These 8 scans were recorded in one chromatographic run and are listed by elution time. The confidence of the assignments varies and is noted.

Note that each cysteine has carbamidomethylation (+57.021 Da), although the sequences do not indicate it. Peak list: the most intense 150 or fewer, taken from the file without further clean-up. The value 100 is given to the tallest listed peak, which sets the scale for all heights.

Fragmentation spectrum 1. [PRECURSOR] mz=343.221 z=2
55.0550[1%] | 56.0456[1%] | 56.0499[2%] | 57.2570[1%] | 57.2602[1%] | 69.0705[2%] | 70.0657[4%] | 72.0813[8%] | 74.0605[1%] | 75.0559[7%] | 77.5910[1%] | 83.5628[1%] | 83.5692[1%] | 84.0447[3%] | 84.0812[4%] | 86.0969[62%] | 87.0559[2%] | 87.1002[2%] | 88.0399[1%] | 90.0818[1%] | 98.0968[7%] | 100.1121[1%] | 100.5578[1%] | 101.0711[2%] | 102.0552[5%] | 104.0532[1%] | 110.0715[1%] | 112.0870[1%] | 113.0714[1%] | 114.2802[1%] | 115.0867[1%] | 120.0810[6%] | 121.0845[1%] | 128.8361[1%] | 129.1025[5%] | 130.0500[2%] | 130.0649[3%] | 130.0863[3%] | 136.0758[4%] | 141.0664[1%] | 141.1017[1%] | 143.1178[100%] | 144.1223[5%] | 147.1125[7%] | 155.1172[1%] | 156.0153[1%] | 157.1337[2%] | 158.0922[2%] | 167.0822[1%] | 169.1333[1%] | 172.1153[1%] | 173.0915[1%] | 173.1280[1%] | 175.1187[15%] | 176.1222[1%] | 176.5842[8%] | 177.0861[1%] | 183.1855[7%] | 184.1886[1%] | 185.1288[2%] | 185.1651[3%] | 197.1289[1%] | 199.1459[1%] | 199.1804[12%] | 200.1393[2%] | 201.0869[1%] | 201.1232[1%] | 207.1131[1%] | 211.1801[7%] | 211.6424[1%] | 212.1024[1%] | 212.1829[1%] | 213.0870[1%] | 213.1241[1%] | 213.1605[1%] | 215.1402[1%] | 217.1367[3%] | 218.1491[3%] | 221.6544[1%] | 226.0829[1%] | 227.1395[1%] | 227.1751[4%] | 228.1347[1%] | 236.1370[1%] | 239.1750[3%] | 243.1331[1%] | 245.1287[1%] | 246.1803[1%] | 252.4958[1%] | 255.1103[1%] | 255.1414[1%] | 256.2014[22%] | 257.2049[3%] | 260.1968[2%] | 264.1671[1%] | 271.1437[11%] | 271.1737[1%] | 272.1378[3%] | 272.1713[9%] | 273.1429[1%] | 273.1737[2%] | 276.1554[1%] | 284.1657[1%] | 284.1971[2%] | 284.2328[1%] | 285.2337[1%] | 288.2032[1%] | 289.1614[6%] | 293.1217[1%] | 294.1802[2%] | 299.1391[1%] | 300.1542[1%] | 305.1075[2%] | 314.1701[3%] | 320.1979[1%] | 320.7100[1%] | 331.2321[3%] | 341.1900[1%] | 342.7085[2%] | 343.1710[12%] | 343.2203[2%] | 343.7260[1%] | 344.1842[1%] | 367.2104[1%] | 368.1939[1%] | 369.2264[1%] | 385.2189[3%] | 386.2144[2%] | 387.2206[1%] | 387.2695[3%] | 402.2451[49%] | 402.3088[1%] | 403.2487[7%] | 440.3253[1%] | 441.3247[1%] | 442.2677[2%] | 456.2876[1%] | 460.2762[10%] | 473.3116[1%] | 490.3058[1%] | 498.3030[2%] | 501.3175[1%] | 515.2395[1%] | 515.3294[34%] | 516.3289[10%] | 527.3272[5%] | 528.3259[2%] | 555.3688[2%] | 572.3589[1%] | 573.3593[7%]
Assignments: none
Interpretation: unidentified

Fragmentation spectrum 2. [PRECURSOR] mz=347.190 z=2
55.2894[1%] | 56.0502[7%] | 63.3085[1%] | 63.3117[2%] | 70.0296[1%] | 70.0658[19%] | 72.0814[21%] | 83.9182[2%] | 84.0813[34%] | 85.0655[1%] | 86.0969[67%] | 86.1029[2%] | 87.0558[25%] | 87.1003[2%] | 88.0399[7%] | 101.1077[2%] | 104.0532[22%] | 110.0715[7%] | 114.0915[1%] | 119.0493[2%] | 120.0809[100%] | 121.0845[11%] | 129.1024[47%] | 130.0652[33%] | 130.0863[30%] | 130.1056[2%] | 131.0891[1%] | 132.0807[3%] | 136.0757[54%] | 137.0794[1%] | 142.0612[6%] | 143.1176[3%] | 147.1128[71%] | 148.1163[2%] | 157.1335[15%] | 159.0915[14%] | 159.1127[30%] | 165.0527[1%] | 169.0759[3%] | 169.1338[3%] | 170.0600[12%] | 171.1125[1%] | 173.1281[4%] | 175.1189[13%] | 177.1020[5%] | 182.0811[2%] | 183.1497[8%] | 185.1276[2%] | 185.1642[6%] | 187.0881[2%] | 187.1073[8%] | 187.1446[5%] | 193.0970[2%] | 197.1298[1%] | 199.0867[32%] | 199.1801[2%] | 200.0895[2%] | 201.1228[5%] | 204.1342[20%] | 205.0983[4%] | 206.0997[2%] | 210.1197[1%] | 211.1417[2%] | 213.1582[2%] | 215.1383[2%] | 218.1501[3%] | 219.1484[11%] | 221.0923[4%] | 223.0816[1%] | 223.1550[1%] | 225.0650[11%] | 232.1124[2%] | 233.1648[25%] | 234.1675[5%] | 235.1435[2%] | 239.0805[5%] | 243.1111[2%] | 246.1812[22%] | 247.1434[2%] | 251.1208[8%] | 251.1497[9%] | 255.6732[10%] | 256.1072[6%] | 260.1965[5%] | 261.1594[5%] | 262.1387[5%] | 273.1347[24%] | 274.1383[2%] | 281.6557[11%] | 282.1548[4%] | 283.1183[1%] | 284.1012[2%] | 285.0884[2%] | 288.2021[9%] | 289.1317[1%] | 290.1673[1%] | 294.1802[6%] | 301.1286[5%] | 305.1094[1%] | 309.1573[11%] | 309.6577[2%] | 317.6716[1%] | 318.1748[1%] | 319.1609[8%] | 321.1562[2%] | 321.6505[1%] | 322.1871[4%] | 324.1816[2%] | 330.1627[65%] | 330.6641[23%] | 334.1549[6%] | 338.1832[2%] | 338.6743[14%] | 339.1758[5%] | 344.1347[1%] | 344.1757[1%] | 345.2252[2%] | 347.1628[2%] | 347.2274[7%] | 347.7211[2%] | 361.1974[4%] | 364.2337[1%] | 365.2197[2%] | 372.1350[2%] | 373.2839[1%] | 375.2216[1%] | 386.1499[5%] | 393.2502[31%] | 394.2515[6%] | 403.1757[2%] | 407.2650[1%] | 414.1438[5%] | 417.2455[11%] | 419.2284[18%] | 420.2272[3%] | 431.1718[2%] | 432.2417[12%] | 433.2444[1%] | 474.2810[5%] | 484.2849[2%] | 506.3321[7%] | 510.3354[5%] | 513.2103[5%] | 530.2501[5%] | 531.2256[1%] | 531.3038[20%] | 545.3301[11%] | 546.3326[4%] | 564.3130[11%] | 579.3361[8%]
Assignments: none
Interpretation: unknown

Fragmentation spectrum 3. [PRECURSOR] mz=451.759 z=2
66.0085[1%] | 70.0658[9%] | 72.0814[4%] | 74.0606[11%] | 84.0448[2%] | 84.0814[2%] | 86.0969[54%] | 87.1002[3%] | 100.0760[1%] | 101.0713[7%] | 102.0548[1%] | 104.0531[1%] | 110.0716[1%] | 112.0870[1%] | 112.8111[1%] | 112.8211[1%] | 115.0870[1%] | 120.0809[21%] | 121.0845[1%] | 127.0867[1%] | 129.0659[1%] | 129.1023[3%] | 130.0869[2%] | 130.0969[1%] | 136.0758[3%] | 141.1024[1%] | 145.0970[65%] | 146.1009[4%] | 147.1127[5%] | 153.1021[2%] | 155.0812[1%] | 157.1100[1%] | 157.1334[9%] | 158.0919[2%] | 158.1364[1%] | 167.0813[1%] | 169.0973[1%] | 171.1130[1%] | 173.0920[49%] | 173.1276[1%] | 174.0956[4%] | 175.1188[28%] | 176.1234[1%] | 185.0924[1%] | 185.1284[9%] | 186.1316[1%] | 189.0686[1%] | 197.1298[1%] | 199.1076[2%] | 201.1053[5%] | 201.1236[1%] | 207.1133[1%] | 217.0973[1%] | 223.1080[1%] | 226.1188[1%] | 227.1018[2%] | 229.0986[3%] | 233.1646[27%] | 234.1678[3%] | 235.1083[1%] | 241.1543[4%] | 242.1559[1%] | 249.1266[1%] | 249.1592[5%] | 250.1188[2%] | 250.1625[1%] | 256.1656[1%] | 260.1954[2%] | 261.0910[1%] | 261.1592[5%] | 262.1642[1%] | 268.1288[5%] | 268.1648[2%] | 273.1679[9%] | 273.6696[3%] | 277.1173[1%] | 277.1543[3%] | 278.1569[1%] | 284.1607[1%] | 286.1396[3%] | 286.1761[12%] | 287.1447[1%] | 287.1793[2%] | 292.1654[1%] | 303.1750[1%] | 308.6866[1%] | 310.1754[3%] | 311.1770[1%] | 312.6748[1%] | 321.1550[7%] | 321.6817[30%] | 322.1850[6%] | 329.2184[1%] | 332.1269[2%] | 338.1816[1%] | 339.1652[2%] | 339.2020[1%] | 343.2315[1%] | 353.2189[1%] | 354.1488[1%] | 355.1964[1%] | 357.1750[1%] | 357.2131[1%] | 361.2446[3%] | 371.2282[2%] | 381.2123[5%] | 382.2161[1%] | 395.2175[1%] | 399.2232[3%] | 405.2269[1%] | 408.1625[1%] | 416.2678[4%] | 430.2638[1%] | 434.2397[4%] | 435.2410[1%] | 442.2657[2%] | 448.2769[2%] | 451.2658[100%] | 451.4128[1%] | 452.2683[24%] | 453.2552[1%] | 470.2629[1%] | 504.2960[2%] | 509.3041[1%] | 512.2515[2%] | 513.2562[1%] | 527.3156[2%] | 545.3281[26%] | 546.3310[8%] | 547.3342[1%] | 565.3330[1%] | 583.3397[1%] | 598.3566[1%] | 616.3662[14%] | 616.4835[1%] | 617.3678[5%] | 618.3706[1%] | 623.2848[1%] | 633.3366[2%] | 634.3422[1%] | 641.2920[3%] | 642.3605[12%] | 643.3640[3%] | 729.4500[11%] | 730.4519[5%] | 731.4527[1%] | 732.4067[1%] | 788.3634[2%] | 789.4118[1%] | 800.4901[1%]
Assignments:
m/z 175.1188: y1
m/z 405.2269: y3
m/z 504.2960: y4
m/z 633.3366: y5
m/z 732.4067: y6
m/z 395.2175: y7++
m/z 171.1130: b2
m/z 399.2232: b4
m/z 157.1100: y1-H2O
m/z 158.0919: y1-NH3
m/z 153.1021: b2-H2O
m/z 381.2123: b4-H2O
m/z 371.2282: a4
m/z 72.0814: Imm-V
m/z 84.0448: Imm-E-H2O
m/z 86.0969: Imm-L/I
m/z 102.0548: Imm-E
m/z 104.0531: Imm-M
m/z 112.0870: Imm-R-NH3
m/z 87.1002: Imm-L/I isotope
m/z 176.1234: y1 isotope
m/z 382.2161: b4-H2O isotope
m/z 634.3422: y5 isotope
Interpretation: LGVEVVMR (leaning, 65%)

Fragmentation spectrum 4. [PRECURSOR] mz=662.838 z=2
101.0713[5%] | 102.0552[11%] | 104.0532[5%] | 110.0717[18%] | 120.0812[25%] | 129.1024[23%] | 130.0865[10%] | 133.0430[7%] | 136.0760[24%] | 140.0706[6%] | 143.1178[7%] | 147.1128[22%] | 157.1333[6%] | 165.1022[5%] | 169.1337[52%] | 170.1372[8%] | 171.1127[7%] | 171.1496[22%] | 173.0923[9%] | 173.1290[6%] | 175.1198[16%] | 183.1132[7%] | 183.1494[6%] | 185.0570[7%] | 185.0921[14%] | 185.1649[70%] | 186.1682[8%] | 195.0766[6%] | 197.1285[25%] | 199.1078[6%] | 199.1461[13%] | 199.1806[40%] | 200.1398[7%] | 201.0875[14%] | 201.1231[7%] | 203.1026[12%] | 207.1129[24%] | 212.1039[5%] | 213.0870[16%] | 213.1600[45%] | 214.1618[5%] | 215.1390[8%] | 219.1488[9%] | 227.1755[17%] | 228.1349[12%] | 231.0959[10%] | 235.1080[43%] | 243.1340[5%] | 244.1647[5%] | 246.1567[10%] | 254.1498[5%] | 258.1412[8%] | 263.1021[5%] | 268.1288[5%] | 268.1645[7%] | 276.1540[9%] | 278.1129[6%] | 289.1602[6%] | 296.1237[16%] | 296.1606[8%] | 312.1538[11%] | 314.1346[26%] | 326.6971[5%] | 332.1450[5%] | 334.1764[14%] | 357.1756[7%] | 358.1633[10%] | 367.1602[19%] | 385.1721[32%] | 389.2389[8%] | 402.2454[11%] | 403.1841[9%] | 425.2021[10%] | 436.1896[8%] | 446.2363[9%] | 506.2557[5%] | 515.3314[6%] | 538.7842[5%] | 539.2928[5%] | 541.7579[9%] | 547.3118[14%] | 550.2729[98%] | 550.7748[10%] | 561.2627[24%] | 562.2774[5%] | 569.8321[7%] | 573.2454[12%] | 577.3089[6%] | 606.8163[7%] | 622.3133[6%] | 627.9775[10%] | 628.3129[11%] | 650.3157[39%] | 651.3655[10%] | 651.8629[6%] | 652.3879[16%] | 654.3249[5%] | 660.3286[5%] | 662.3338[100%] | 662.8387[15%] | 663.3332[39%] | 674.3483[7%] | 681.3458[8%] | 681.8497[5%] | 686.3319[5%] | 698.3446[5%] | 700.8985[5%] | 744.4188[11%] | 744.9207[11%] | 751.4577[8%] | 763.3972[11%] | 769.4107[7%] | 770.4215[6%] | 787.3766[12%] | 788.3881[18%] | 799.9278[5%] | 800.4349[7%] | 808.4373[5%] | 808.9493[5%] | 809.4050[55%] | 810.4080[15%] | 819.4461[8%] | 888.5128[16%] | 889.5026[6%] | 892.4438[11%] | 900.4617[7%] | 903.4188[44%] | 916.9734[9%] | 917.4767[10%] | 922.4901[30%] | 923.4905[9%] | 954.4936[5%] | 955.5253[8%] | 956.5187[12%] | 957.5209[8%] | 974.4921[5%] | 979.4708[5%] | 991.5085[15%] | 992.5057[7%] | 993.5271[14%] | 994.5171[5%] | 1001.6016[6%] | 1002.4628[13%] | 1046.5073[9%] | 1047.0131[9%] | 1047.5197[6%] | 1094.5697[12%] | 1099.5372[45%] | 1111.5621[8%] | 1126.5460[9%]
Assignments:
m/z 147.1128: y1
m/z 276.1540: y2
m/z 389.2389: y3
m/z 547.3118: y5
m/z 809.4050: y7
m/z 922.4901: y8
m/z 993.5271: y9
m/z 1094.5697: y10
m/z 231.0959: b2
m/z 332.1450: b3
m/z 403.1841: b4
m/z 129.1024: y1-H2O
m/z 130.0865: y1-NH3
m/z 258.1412: y2-H2O
m/z 538.7842: y10-H2O++
m/z 213.0870: b2-H2O
m/z 314.1346: b3-H2O
m/z 385.1721: b4-H2O
m/z 102.0552: a1
m/z 203.1026: a2
m/z 654.3249: prec-NH3++
m/z 662.8387: prec++
m/z 120.0812: Imm-F
m/z 810.4080: y7 isotope
m/z 923.4905: y8 isotope
Interpretation: ETTAIFDSALEK (fairly confident, 95%)
Cleavages seen: 8 of 11
Protein's organism: Psylliodes chrysocephalus

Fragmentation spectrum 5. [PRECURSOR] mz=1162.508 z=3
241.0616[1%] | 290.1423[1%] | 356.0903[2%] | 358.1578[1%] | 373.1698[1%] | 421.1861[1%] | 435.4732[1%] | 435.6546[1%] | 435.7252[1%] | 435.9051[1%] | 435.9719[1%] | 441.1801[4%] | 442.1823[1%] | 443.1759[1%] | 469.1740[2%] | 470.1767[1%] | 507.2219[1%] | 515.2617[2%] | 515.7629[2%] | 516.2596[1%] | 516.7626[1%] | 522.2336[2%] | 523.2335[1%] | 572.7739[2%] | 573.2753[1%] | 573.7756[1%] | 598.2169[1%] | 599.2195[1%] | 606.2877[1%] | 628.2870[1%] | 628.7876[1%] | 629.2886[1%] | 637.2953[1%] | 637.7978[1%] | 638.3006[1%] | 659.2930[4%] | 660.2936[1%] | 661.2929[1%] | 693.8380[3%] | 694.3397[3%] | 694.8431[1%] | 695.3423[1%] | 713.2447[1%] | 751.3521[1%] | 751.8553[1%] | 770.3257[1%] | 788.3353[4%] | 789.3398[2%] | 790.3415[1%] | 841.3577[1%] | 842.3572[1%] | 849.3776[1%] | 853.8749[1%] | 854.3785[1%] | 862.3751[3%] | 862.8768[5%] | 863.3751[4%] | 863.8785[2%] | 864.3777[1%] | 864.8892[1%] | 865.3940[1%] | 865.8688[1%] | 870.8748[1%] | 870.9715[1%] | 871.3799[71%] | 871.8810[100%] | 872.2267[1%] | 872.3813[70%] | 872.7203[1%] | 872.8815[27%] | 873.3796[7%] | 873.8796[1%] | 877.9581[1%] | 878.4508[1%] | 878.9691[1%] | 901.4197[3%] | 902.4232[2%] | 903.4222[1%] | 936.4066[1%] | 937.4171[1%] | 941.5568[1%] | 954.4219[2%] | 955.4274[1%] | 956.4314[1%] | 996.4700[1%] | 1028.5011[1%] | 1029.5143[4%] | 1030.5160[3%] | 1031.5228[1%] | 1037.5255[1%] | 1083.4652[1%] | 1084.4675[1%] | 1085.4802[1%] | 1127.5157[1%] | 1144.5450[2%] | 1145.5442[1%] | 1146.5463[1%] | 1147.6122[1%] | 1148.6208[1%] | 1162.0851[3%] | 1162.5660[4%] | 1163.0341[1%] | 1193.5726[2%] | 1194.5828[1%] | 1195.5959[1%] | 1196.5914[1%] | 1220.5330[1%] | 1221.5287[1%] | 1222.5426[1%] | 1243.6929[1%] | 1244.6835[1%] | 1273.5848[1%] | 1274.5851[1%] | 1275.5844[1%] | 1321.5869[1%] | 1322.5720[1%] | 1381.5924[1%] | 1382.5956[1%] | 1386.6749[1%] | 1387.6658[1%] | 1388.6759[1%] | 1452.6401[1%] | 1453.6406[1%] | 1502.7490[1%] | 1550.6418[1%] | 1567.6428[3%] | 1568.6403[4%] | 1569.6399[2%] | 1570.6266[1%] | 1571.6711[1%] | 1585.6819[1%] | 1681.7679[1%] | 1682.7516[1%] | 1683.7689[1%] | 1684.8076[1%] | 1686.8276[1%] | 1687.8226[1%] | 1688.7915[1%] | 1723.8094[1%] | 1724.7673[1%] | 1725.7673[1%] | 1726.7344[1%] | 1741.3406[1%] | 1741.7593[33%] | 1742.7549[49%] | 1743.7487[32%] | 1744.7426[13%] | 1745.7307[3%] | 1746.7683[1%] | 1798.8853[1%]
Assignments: none
Interpretation: no peptide assigned

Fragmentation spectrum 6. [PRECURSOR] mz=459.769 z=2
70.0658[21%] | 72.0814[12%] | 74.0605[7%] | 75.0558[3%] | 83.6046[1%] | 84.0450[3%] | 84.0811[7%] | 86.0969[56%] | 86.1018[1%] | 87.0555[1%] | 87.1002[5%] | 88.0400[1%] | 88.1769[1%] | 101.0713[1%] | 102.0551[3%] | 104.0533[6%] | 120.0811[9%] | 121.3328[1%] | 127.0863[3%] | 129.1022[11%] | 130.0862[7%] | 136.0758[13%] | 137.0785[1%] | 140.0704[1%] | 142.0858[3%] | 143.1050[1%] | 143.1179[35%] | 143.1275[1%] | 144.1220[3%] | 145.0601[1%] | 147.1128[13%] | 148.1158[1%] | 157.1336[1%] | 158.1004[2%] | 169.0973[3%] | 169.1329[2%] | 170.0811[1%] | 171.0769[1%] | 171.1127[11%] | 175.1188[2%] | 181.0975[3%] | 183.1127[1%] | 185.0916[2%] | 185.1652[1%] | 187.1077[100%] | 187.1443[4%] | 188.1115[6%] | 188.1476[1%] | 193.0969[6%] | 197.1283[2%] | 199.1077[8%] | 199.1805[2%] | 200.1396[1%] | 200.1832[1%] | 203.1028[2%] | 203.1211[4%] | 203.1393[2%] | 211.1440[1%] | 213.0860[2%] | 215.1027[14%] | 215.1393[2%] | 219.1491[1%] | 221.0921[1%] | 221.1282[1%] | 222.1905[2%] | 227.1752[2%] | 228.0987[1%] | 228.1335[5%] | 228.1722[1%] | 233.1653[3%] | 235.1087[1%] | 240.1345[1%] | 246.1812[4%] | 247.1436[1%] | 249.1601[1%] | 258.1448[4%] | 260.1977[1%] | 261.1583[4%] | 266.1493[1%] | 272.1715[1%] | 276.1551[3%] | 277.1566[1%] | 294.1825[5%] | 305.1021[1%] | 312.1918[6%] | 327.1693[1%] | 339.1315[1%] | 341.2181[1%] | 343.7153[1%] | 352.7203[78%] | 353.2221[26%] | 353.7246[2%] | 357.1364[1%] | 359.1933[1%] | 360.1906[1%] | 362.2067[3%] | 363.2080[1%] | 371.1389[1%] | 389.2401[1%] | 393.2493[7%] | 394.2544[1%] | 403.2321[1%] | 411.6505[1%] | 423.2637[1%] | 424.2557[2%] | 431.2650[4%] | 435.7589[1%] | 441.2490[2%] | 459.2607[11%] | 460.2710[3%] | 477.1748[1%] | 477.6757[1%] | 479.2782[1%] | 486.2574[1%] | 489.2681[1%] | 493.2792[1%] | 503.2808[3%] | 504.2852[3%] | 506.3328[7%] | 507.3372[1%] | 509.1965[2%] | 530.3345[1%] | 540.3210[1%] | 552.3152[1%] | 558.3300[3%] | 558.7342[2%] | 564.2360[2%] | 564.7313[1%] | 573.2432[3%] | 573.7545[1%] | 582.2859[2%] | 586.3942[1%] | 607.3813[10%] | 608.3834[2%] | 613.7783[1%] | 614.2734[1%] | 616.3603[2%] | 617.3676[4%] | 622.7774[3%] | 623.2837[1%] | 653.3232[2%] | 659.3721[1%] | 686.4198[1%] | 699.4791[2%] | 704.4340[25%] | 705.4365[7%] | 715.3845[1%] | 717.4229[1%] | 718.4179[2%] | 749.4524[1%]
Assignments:
m/z 147.1128: y1
m/z 246.1812: y2
m/z 393.2493: y3
m/z 506.3328: y4
m/z 607.3813: y5
m/z 704.4340: y6
m/z 352.7203: y6++
m/z 215.1027: b2
m/z 129.1022: y1-H2O
m/z 130.0862: y1-NH3
m/z 228.1722: y2-H2O
m/z 686.4198: y6-H2O
m/z 343.7153: y6-H2O++
m/z 88.0400: a1
m/z 187.1077: a2
m/z 169.1329: int(VP-CO)
m/z 171.1127: int(PT-CO)
m/z 181.0975: int(PT-H2O)
m/z 187.1443: int(TI-CO)
m/z 197.1283: int(VP)
m/z 199.1077: int(PT)
m/z 215.1393: int(TI)
m/z 219.1491: int(FV-CO)
m/z 233.1653: int(IF-CO)
m/z 247.1436: int(FV)
m/z 261.1583: int(IF)
m/z 294.1825: int(PTI-H2O)
m/z 312.1918: int(PTI)
m/z 362.2067: int(TIF)
m/z 459.2607: int(PTIF)
m/z 558.3300: int(PTIFV)
m/z 70.0658: Imm-P
m/z 72.0814: Imm-V
m/z 74.0605: Imm-T
m/z 84.0811: Imm-K-NH3
m/z 86.0969: Imm-L/I
m/z 120.0811: Imm-F
m/z 87.1002: Imm-L/I isotope
m/z 148.1158: y1 isotope
m/z 188.1115: a2 isotope
m/z 188.1476: int(TI-CO) isotope
m/z 353.2221: y6++ isotope
m/z 353.7246: y6++ 2nd isotope
m/z 363.2080: int(TIF) isotope
m/z 394.2544: y3 isotope
m/z 507.3372: y4 isotope
m/z 608.3834: y5 isotope
m/z 705.4365: y6 isotope
Interpretation: DVPTIFVK (fairly confident, 95%)
Cleavages seen: 6 of 7
Protein's organism: Psylliodes chrysocephalus

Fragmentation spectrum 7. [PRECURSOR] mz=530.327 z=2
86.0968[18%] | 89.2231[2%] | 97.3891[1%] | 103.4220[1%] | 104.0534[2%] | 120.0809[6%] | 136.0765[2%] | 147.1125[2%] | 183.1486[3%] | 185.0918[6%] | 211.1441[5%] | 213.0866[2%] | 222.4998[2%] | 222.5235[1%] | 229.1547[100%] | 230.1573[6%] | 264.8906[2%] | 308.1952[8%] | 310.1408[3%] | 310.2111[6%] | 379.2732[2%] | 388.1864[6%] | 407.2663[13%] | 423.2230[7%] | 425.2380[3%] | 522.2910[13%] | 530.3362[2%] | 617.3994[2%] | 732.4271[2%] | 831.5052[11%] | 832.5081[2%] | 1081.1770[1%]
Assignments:
m/z 229.1547: y2
m/z 213.0866: b2
m/z 310.1408: b3
m/z 423.2230: b4
m/z 522.2910: b5
m/z 732.4271: b7
m/z 211.1441: y2-H2O
m/z 310.2111: y3-H2O
m/z 185.0918: a2
m/z 308.1952: int(PPI)
m/z 407.2663: int(PPIV)
m/z 617.3994: int(PPIVPL)
m/z 86.0968: Imm-L/I
m/z 230.1573: y2 isotope
Interpretation: DPPIVPLVPL (fairly confident, 95%)
Cleavages seen: 6 of 9
Protein's organism: Psylliodes chrysocephalus

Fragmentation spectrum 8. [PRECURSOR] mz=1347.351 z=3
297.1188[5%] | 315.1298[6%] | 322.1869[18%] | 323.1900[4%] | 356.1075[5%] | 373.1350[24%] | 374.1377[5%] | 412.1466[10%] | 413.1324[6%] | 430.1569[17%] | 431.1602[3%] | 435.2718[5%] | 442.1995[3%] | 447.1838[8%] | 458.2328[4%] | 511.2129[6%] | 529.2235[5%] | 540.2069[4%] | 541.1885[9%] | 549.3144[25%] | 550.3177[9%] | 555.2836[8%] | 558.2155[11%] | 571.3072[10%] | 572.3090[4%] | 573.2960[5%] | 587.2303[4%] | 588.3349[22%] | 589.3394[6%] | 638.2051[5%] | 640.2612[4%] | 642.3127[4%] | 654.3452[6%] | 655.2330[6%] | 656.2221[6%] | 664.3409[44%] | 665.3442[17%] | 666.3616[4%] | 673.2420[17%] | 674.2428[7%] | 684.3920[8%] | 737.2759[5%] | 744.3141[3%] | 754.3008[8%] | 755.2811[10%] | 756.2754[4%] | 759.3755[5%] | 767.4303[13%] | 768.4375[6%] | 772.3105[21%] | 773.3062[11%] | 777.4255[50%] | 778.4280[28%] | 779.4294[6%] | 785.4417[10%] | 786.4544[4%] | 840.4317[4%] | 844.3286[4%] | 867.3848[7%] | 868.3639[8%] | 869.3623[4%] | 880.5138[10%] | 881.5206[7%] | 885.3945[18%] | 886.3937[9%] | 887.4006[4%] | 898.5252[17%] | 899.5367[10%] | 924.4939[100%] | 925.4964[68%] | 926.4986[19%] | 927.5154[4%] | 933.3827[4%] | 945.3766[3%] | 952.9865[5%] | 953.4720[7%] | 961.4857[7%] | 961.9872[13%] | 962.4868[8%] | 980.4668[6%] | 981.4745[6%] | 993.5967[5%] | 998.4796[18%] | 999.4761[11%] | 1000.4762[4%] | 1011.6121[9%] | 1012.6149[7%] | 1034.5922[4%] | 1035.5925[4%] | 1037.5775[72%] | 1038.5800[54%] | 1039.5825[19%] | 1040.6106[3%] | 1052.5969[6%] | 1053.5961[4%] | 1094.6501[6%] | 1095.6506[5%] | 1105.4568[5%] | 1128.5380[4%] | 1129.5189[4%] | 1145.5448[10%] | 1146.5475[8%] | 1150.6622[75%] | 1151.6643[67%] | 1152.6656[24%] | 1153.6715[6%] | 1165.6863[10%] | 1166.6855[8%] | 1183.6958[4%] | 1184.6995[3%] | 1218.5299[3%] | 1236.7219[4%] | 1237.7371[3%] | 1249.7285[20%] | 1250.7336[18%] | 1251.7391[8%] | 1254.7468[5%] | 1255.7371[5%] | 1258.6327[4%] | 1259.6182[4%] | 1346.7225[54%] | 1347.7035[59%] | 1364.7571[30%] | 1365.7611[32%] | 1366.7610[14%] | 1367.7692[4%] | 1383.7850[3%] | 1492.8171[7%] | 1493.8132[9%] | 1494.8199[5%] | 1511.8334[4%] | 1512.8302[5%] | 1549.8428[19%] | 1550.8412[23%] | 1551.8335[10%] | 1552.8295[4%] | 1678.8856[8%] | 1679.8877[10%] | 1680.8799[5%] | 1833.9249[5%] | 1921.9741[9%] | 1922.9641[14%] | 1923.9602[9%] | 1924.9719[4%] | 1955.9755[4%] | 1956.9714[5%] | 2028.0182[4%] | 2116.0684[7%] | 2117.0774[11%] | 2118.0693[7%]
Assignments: none
Interpretation: unknown

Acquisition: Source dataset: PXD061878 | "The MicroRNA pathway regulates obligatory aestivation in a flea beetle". Sample species: Psylliodes chrysocephalus. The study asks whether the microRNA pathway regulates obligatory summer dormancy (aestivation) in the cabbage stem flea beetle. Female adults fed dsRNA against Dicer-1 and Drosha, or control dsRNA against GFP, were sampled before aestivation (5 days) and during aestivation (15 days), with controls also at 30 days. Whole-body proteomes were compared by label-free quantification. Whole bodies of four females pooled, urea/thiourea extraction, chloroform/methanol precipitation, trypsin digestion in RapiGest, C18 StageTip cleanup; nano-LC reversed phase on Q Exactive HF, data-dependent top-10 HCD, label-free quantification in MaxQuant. Digestion was done with trypsin. The fragments were produced by HCD.